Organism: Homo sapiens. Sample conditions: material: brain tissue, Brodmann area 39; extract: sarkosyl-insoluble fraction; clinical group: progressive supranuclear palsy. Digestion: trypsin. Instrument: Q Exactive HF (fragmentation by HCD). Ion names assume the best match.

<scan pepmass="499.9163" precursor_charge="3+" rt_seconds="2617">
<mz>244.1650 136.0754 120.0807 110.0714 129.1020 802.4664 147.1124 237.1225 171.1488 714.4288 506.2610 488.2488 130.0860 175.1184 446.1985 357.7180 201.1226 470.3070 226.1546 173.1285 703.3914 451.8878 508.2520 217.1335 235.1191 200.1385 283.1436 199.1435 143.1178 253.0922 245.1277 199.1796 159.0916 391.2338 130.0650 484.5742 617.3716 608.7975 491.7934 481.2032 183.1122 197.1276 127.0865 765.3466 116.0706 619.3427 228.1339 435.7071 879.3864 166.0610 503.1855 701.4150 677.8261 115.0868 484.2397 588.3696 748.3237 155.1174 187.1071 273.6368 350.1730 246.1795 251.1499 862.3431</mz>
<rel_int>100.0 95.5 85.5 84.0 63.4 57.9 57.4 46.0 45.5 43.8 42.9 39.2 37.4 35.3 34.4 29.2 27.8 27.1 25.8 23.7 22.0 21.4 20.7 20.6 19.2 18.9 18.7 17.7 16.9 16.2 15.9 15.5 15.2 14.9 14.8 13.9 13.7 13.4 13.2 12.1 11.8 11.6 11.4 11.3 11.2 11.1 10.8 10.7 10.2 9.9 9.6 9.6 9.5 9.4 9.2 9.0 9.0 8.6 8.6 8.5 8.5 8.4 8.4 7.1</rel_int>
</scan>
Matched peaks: imm. H 110.0714, imm. F 120.0807, y1-H2O 129.1020, y1-NH3 130.0860, y1 147.1124, y2-H2O 226.1546, y2 244.1650, y3 391.2338, HDLD internal 481.2032, y4-H2O 488.2488, y4 506.2610, y5 619.3427, b7-NH3 748.3237, b7 765.3466, b8 879.3864
Plausible peptides:
- NGIHDLDNIS(fo)FPK | 0.90
Matched intensity: 38%
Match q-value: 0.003
Observed mass: 1496.727 Da